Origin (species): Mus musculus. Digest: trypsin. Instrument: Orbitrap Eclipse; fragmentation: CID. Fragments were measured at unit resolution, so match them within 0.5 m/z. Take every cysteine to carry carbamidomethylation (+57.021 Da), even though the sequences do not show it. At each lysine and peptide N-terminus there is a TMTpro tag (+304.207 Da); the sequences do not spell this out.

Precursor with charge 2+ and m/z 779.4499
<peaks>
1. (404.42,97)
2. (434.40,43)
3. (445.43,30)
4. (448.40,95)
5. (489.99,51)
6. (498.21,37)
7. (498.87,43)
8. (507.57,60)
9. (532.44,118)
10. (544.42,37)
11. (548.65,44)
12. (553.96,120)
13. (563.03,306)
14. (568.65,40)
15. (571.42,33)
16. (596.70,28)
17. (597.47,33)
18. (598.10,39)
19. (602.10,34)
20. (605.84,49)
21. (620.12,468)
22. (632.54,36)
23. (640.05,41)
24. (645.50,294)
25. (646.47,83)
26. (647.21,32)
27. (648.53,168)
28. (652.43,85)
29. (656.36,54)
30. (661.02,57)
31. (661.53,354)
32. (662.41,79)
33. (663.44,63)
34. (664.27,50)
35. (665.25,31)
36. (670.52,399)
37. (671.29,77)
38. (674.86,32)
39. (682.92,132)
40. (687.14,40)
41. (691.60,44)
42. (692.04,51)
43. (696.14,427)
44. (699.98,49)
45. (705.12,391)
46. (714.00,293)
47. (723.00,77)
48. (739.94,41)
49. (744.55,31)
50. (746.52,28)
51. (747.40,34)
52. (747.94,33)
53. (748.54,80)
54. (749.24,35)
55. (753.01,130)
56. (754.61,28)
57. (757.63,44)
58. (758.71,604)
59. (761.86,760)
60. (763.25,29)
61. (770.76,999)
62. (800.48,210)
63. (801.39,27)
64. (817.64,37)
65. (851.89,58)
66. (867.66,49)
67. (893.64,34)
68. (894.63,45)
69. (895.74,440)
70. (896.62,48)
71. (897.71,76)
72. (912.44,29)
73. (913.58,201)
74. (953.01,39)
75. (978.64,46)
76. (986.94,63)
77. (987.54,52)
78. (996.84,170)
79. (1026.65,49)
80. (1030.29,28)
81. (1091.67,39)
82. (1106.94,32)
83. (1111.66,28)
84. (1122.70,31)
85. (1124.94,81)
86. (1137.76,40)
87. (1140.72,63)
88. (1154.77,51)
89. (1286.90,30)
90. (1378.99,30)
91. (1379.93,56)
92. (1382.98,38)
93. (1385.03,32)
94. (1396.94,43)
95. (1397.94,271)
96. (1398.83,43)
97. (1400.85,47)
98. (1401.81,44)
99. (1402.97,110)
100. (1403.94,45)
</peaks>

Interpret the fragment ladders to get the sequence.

The neutral mass of the precursor (m/z 779.4499, 2+) is 1556.885 Da.

y-ion ladder, read starting at the C-terminus, from H2O plus a proton (19.018):
y(n) 434.40: +415.38 = a gap, left open
y(n) 800.48: +366.08 = a gap, left open
y(n) 913.58: +113.10 = L/I
y(n) 1026.65: +113.07 = L/I
y(n) 1154.77: +128.12 = Q
Last y -> MH+ (whole peptide): 403.12 = V with the terminal +304.21

Take a proton (1.007) as the start and read the b series from the N-terminus:
b1 404.42: +403.41 = V with the terminal +304.21
b2 532.44: +128.02 = Q
b3 645.50: +113.06 = L/I
b4 758.71: +113.21 = L/I
b5 895.74: +137.03 = H
b6 996.84: +101.10 = T
b7 1124.94: +128.10 = Q
Remainder from the last b ion to MH+ minus water: 414.94 = a gap, left open

Partial sequence: VQLLHTQ[415.38]. L = Leu or Ile.

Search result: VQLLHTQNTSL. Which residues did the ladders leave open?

415.38 Da is NTSL, whose residues add up to 415.207.
Total: 1556.885 Da calculated, 1556.885 Da from the precursor.

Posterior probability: 99%
Fragment matches:
434.40 → y4
800.48 → y7 +HTQ
913.58 → y8 +L
1026.65 → y9 +L
1154.77 → y10 +Q
404.42 → b1 +V
532.44 → b2 +Q
645.50 → b3 +L
758.71 → b4 +L
895.74 → b5 +H
996.84 → b6 +T
1124.94 → b7 +Q
563.03 → b7^2
620.12 → b8^2 +N
670.52 → b9^2 +T
714.00 → b10^2 +S
544.42 → y5-H2O
978.64 → b6-H2O
553.96 → b7-H2O^2
867.66 → a5
448.40 → b5^2 or y8-H2O^2
770.76 → prec-H2O^2
646.47 → b3+i
801.39 → y7+i